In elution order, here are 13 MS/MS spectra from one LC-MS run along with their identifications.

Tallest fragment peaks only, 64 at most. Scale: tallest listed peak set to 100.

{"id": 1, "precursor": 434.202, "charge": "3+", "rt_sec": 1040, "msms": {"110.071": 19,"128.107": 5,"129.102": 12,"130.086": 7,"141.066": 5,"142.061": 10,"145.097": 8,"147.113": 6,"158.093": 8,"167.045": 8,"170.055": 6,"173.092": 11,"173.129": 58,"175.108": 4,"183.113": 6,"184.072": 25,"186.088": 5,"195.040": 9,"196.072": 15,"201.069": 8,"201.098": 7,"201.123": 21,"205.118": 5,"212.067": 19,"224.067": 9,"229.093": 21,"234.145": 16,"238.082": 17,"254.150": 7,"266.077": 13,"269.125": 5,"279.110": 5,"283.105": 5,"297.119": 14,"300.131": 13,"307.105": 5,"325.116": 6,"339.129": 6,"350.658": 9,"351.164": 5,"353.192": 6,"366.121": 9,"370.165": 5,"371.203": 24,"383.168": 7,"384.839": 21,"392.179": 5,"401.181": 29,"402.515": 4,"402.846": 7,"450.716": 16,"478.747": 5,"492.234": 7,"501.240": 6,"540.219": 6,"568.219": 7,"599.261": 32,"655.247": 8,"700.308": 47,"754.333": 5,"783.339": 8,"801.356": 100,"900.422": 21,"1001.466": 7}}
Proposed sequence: NNATVTTC[+125.0477]HSK
Est. probability: 0.90
Peak labels: 110.07: immonium H, 129.10: y1-18, 130.09: y1-17, 145.10: internal-AT-28, 147.11: y1, 158.09: internal-NA-28, 173.09: internal-AT, 173.13: internal-TV-28, 183.11: internal-TV-18, 186.09: internal-NA, 201.10: a2, 201.12: internal-TV, 212.07: b2-17, 229.09: b2, 234.15: y2, 283.11: b3-17, 300.13: b3, 350.66: y5^2, 353.19: y3-18, 366.12: internal-C[+125.0477]H, 371.20: y3, 383.17: b4-18, 392.18: y6-18^2, 401.18: b4, 450.72: y7^2, 492.23: y8-18^2, 501.24: y8^2, 568.22: internal-TTC[+125.0477]H, 599.26: y4, 700.31: y5, 783.34: y6-18, 801.36: y6, 900.42: y7, 1001.47: y8

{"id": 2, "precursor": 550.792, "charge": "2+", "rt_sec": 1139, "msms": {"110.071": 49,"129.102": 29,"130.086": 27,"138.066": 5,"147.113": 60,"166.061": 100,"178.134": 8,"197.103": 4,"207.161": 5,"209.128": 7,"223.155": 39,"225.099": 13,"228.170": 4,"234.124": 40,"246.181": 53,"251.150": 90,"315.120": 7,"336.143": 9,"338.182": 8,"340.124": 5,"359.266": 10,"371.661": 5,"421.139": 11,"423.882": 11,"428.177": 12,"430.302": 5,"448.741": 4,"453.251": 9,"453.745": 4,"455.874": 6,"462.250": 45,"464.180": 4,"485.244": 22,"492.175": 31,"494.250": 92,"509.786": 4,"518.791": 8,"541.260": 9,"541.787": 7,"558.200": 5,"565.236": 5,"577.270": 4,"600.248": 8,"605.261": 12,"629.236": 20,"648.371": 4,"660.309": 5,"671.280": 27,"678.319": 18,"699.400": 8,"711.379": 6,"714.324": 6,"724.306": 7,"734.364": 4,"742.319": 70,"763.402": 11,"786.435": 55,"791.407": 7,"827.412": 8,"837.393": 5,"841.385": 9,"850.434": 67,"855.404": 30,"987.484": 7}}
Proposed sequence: IHSDM[Oxidation]AAIVK
Est. probability: 0.99
Peak labels: 110.07: immonium H, 129.10: y1-18, 130.09: y1-17, 147.11: y1, 197.10: internal-HS-28, 223.16: a2, 225.10: internal-HS, 228.17: y2-18, 246.18: y2, 251.15: b2, 336.14: b6^2, 338.18: b3, 340.12: internal-HSD, 359.27: y3, 371.66: b7^2, 421.14: internal-SDM[Oxidation]A, 430.30: y4, 462.25: y9-64^2, 485.24: y9-18^2, 494.25: y9^2, 518.79: precursor-64^2, 541.79: precursor-18^2, 600.25: b5, 648.37: y6, 671.28: b6, 678.32: b7-64, 699.40: y7-64, 714.32: a7, 724.31: b7-18, 742.32: b7, 763.40: y7, 786.44: y8-64, 791.41: b8-64, 827.41: a8, 837.39: b8-18, 850.43: y8, 855.40: b8, 987.48: y9

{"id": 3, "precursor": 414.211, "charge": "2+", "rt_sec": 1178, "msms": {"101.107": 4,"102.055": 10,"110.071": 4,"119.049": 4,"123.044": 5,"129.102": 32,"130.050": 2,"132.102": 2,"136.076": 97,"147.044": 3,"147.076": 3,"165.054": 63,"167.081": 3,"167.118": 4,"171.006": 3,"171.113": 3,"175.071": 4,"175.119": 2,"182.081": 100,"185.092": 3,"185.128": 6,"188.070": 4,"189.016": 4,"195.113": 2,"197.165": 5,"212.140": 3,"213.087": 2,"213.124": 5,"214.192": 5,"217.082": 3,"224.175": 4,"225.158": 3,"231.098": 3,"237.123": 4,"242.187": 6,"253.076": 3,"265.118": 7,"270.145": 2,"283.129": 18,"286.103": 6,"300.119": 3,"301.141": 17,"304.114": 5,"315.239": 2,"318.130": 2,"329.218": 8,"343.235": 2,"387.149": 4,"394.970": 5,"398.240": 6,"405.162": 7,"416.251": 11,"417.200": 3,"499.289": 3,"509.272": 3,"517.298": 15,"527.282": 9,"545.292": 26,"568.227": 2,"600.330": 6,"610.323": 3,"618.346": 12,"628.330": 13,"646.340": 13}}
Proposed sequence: KLSSETY
Est. probability: 0.98
Peak labels: 101.11: a1, 102.06: immonium E, 136.08: immonium Y, 147.08: internal-SS-28, 175.07: internal-SS, 182.08: y1, 213.09: internal-ET-18, 214.19: a2, 217.08: internal-SE, 224.18: b2-18, 225.16: b2-17, 231.10: internal-ET, 242.19: b2, 265.12: y2-18, 283.13: y2, 286.10: internal-SSE-18, 300.12: internal-SET-18, 304.11: internal-SSE, 318.13: internal-SET, 329.22: b3, 398.24: b4-18, 405.16: internal-SSET, 416.25: b4, 417.20: internal-LSSE, 517.30: a5, 527.28: b5-18, 545.29: b5, 568.23: y5-18, 618.35: a6, 628.33: b6-18, 646.34: b6

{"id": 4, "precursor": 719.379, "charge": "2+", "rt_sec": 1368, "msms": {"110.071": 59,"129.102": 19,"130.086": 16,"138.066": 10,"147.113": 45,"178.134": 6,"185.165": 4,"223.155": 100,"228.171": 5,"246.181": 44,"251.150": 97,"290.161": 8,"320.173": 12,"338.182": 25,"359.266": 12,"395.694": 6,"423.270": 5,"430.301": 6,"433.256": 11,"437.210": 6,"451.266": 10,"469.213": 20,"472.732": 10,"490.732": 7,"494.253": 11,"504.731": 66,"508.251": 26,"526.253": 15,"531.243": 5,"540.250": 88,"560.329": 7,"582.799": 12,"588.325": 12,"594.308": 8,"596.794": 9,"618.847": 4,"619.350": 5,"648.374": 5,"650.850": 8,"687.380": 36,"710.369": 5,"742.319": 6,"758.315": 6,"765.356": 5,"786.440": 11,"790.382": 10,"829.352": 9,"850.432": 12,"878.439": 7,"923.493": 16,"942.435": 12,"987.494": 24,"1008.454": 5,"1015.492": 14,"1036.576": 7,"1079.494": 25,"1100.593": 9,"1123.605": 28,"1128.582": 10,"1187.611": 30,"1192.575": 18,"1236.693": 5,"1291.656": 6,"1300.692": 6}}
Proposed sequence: HLSIHSDM[Oxidation]AAIVK
Est. probability: 0.99
Peak labels: 110.07: immonium H, 129.10: y1-18, 130.09: y1-17, 147.11: y1, 223.16: a2, 228.17: y2-18, 246.18: y2, 251.15: b2, 320.17: b3-18, 338.18: b3, 359.27: y3, 395.69: b7^2, 423.27: a4, 430.30: y4, 433.26: b4-18, 451.27: b4, 469.21: b8^2, 494.25: y9^2, 504.73: b9^2, 531.24: b10-18^2, 540.25: b10^2, 560.33: a5, 588.33: b5, 594.31: y11^2, 596.79: b11^2, 618.85: y12-64^2, 619.35: y12-64^2 isotope, 648.37: y6, 650.85: y12^2, 687.38: precursor-64^2, 710.37: precursor-18^2, 786.44: y8-64, 790.38: b7, 850.43: y8, 923.49: y9-64, 987.49: y9, 1008.45: b9, 1015.49: b10-64, 1036.58: y10-64, 1079.49: b10, 1123.61: y11-64, 1128.58: b11-64, 1187.61: y11, 1192.58: b11, 1236.69: y12-64, 1291.66: b12, 1300.69: y12

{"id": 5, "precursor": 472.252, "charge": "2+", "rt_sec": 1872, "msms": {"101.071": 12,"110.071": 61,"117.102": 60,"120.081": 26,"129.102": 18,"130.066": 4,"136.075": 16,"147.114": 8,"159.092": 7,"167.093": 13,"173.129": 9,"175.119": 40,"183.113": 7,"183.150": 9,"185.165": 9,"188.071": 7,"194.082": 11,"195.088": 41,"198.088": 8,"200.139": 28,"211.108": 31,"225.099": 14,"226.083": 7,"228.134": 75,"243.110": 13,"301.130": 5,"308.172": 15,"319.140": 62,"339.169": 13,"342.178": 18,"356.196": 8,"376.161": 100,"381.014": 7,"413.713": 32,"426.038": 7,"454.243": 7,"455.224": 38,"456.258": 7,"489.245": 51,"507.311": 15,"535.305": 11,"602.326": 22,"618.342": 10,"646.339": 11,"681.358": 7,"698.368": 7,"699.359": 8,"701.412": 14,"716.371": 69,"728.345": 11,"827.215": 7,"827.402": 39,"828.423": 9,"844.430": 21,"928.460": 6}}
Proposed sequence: VQNLLGHY
Est. probability: 0.99
Peak labels: 101.07: immonium Q, 110.07: immonium H, 136.08: immonium Y, 167.09: internal-GH-28, 195.09: internal-GH, 200.14: a2, 211.11: b2-17, 228.13: b2, 243.11: internal-QN, 301.13: y2-18, 308.17: internal-LGH, 319.14: y2, 342.18: b3, 376.16: y3, 489.25: y4, 602.33: y5, 716.37: y6, 827.40: y7-17, 844.43: y7

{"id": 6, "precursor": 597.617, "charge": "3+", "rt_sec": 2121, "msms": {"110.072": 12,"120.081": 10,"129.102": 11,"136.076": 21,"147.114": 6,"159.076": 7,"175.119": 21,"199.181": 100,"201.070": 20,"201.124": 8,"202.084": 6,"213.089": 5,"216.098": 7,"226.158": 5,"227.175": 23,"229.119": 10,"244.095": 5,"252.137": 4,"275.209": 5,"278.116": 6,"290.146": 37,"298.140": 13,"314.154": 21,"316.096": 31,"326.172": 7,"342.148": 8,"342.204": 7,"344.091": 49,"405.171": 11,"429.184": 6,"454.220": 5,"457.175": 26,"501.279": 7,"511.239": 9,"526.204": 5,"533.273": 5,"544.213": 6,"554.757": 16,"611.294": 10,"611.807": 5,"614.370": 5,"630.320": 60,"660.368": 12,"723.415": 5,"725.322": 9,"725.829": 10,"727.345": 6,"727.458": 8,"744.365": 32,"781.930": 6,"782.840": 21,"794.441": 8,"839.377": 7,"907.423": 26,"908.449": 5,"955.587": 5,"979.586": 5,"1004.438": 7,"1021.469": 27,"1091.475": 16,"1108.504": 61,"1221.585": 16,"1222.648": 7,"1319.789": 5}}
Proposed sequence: ILDC[+125.0477]LSNYNPKDDR
Est. probability: 0.90
Peak labels: 136.08: immonium Y, 175.12: y1, 199.18: a2, 201.12: internal-LS, 202.08: internal-SN, 227.18: b2, 229.12: internal-LD, 278.12: internal-NY, 290.15: y2, 314.15: internal-C[+125.0477]L-28, 316.10: internal-DC[+125.0477]-28, 342.15: internal-C[+125.0477]L, 342.20: b3, 344.09: internal-DC[+125.0477], 405.17: y3, 429.18: internal-C[+125.0477]LS, 454.22: y7^2, 457.18: internal-LDC[+125.0477], 511.24: y8^2, 533.27: y4, 554.76: y9^2, 611.29: y10^2, 630.32: y5, 725.32: y11^2, 725.83: y11^2 isotope, 744.37: y6, 782.84: y12^2, 839.38: y13^2, 907.42: y7, 1004.44: y8-17, 1021.47: y8, 1091.48: y9-17, 1108.50: y9, 1221.59: y10

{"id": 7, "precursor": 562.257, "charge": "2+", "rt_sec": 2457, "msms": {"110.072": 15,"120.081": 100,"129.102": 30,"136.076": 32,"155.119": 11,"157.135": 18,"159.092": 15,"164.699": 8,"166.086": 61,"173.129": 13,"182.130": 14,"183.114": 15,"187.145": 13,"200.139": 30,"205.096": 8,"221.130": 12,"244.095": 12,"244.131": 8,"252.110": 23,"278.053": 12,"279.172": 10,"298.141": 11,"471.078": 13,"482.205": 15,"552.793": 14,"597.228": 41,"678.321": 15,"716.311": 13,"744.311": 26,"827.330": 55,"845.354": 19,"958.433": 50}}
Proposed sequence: HNTEDFTLF
Est. probability: 0.99
Peak labels: 110.07: immonium H, 120.08: immonium F, 166.09: y1, 252.11: b2, 279.17: y2, 482.21: b4, 597.23: b5, 827.33: b7-18, 845.35: b7, 958.43: b8

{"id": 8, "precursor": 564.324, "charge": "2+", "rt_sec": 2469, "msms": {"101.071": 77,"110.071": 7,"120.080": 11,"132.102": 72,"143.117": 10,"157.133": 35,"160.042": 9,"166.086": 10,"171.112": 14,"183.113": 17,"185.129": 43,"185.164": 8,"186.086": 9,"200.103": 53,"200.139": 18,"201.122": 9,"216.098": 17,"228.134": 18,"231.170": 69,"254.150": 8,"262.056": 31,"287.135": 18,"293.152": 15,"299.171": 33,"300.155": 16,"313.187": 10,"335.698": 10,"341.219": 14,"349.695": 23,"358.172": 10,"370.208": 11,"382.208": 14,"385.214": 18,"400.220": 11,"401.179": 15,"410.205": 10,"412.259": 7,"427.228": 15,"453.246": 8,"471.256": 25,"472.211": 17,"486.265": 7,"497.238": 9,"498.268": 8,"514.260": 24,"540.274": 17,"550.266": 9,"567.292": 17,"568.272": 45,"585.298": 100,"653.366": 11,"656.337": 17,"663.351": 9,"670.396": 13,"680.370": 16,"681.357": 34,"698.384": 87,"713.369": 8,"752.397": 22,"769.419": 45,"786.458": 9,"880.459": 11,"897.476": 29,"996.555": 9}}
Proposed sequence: LASQANIAQVL
Est. probability: 0.99
Peak labels: 101.07: immonium Q, 132.10: y1, 157.13: a2, 185.13: b2, 186.09: internal-AN, 200.10: internal-QA, 200.14: internal-NI-28, 216.10: internal-SQ, 228.13: internal-NI, 231.17: y2, 254.15: b3-18, 287.14: internal-ASQ, 299.17: internal-ANI, 313.19: internal-IAQ, 341.22: y3-18, 358.17: internal-ASQA, 370.21: internal-ANIA, 382.21: b4-18, 400.22: b4, 401.18: internal-SQAN, 412.26: y4-18, 427.23: internal-QANI, 453.25: b5-18, 471.26: b5, 567.29: b6-18, 568.27: b6-17, 585.30: b6, 680.37: b7-18, 681.36: b7-17, 698.38: b7, 752.40: b8-17, 769.42: b8, 880.46: b9-17, 897.48: b9, 996.56: b10

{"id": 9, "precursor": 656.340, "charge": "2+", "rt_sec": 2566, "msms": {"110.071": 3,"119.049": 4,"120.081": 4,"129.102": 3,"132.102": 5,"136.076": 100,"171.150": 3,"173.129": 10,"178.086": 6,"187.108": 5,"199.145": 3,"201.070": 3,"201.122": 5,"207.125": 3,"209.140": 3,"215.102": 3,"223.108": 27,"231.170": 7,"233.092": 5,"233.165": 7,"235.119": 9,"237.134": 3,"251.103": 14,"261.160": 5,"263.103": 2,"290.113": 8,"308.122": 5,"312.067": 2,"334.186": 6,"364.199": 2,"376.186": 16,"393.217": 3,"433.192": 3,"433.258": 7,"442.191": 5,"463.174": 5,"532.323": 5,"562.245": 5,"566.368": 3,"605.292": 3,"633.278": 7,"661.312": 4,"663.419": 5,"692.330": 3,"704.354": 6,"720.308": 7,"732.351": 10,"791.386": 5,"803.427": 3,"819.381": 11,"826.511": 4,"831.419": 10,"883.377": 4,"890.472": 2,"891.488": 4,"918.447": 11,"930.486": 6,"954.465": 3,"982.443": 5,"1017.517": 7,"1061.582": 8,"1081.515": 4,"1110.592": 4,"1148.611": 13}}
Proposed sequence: YSGLC[+125.0477]PHVVVL
Est. probability: 0.90
Peak labels: 110.07: immonium H, 132.10: y1, 136.08: immonium Y, 171.15: internal-VV-28, 199.15: internal-VV, 207.13: internal-PH-28, 209.14: internal-HV-28, 223.11: a2, 231.17: y2, 233.09: b2-18, 235.12: internal-PH, 237.13: internal-HV, 251.10: b2, 290.11: b3-18, 308.12: b3, 334.19: internal-PHV, 433.19: b7-18^2, 433.26: internal-PHVV, 442.19: b7^2, 463.17: internal-C[+125.0477]PH, 532.32: internal-PHVVV, 562.25: internal-C[+125.0477]PHV, 566.37: y5, 663.42: y6, 883.38: b7, 982.44: b8, 1061.58: y9, 1081.52: b9, 1148.61: y10

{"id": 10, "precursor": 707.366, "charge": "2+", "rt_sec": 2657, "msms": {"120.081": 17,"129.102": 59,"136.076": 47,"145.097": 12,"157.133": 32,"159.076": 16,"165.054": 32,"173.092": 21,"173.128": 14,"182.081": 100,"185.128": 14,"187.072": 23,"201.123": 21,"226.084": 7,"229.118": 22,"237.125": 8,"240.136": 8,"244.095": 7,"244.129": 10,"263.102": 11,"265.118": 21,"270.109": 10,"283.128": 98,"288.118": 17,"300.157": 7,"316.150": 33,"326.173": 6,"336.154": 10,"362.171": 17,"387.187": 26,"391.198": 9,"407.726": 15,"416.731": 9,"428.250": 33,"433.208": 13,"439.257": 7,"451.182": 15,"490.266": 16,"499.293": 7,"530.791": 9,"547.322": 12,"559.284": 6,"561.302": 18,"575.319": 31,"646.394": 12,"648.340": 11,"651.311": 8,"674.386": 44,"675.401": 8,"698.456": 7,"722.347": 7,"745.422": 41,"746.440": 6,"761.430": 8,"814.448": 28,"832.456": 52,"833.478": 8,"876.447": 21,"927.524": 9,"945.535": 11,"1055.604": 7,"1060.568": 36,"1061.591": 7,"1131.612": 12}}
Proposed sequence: ALKDFVASIDATY
Est. probability: 0.99
Peak labels: 120.08: immonium F, 136.08: immonium Y, 145.10: internal-AT-28, 157.13: a2, 159.08: internal-AS, 173.09: internal-AT, 173.13: internal-SI-28, 182.08: y1, 185.13: b2, 187.07: internal-DA, 201.12: internal-SI, 229.12: internal-ID, 244.13: internal-KD, 263.10: internal-DF, 265.12: y2-18, 270.11: internal-DAT-18, 283.13: y2, 288.12: internal-DAT, 300.16: internal-IDA, 316.15: internal-SID, 336.15: y3-18, 362.17: internal-DFV, 387.19: internal-ASID, 391.20: internal-KDF, 407.73: b8-18^2, 416.73: b8^2, 428.25: b4, 433.21: internal-DFVA, 451.18: y4-18, 490.27: internal-KDFV, 530.79: b10^2, 547.32: a5, 575.32: b5, 646.39: a6, 674.39: b6, 745.42: b7, 814.45: b8-18, 832.46: b8, 927.52: b9-18, 945.54: b9, 1060.57: b10, 1131.61: b11

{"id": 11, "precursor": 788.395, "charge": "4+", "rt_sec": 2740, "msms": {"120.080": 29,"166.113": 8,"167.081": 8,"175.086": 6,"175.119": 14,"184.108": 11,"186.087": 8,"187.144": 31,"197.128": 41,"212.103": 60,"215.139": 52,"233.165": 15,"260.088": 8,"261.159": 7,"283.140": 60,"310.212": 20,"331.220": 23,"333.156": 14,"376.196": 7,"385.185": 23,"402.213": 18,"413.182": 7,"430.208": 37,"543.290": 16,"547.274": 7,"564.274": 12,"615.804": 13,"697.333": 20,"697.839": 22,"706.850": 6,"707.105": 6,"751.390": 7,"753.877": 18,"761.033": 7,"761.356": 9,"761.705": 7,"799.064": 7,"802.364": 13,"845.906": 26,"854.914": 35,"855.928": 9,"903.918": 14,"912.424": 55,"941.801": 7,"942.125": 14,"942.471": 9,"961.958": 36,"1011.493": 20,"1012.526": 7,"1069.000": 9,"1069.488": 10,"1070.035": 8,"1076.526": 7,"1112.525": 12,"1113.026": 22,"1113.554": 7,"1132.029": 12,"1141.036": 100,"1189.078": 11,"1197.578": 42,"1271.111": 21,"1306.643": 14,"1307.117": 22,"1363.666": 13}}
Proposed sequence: ITIPNAFIGSDVVDW[Oxidation]LYHNVEGFTDRR
Est. probability: 0.90
Peak labels: 120.08: immonium F, 166.11: y2^2, 175.12: y1, 184.11: internal-PN-28, 186.09: internal-NA, 187.14: a2, 197.13: b2-18, 212.10: internal-PN, 215.14: b2, 233.17: internal-FI-28, 260.09: internal-GSD, 261.16: internal-FI, 283.14: internal-PNA, 310.21: b3-18, 331.22: y2, 333.16: internal-NAF, 376.20: y6^2, 430.21: internal-PNAF, 543.29: internal-PNAFI, 547.27: y9^2, 615.80: y10^2, 697.33: y11^2, 697.84: y11^2 isotope, 751.39: y6, 753.88: y12^2, 761.03: y19^3, 845.91: y13-18^2, 854.91: y13^2, 903.92: y14-17^2, 912.42: y14^2, 941.80: y24^3, 961.96: y15^2, 1011.49: y16^2, 1069.00: y17^2, 1076.53: y9-17, 1112.53: y18^2, 1113.03: y18^2 isotope, 1132.03: y19-18^2, 1141.04: y19^2, 1189.08: y20-17^2, 1197.58: y20^2, 1271.11: y21^2, 1306.64: y22^2, 1363.67: y23^2

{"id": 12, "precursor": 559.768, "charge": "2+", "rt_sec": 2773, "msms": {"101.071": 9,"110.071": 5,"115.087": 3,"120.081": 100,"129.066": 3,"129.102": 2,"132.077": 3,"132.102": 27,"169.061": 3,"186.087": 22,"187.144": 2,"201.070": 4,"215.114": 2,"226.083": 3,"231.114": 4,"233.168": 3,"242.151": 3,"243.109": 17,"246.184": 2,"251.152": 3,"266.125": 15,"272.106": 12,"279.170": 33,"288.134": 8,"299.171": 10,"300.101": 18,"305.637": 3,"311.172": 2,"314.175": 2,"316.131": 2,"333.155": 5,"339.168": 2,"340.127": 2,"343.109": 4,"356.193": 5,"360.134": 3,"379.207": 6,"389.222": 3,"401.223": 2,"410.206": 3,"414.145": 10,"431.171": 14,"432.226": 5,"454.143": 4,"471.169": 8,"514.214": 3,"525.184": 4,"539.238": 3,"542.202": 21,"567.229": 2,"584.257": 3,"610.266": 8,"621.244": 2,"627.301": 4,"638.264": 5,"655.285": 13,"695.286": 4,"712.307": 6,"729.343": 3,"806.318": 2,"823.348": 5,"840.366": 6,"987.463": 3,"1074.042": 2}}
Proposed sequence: AC[+125.0477]NQLGQFL
Est. probability: 0.90
Peak labels: 101.07: immonium Q, 120.08: immonium F, 132.10: y1, 186.09: internal-GQ, 215.11: internal-NQ-28, 242.15: internal-QL, 243.11: internal-NQ, 272.11: a2, 279.17: y2, 299.17: internal-QLG, 300.10: b2, 333.16: internal-GQF, 343.11: internal-C[+125.0477]N, 356.19: internal-NQL, 414.15: b3, 471.17: internal-C[+125.0477]NQ, 542.20: b4, 638.26: b5-17, 655.29: b5, 695.29: b6-17, 712.31: b6, 823.35: b7-17, 840.37: b7

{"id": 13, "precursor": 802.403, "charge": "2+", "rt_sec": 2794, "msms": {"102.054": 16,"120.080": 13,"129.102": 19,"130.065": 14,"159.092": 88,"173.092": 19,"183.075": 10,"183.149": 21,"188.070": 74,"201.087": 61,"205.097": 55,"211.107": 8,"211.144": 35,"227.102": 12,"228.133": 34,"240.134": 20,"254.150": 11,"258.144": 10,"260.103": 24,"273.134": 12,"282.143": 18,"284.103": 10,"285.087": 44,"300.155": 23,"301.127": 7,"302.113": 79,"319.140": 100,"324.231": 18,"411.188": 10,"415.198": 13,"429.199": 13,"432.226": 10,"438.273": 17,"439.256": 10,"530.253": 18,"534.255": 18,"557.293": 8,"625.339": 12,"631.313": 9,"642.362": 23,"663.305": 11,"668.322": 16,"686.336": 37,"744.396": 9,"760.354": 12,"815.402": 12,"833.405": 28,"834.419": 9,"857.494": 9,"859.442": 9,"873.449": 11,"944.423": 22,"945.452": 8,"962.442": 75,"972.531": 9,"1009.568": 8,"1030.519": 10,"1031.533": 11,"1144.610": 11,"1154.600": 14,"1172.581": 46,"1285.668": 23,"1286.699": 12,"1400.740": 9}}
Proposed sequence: EAVEKEFEPLLNW
Est. probability: 0.99
Peak labels: 102.05: a1, 120.08: immonium F, 159.09: immonium W, 173.09: a2, 183.08: b2-18, 183.15: internal-PL-28, 201.09: b2, 205.10: y1, 211.14: internal-PL, 227.10: internal-EP, 228.13: internal-LN, 240.13: internal-EK-18, 258.14: internal-EK, 282.14: b3-18, 300.16: b3, 301.13: y2-18, 302.11: y2-17, 319.14: y2, 324.23: internal-PLL, 411.19: b4-18, 415.20: y3-17, 429.20: b4, 432.23: y3, 438.27: internal-PLLN, 530.25: b9^2, 534.26: internal-EKEF, 557.29: b5, 625.34: y5-17, 642.36: y5, 668.32: b6-18, 686.34: b6, 833.41: b7, 962.44: b8, 1172.58: b10, 1285.67: b11

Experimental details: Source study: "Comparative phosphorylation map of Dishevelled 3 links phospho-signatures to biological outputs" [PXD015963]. Organism of origin: Homo sapiens. The sample: strain: HEK293T; material: cells, anti-FLAG immunoprecipitate (DVL3 gel band); genotype: FLAG-DVL3 overexpression; treatment: TTBK2 co-expression; extract: unenriched digest. Proteins were proteolysed with trypsin. Peptides were fragmented with HCD and the spectra were recorded on LTQ Orbitrap Elite.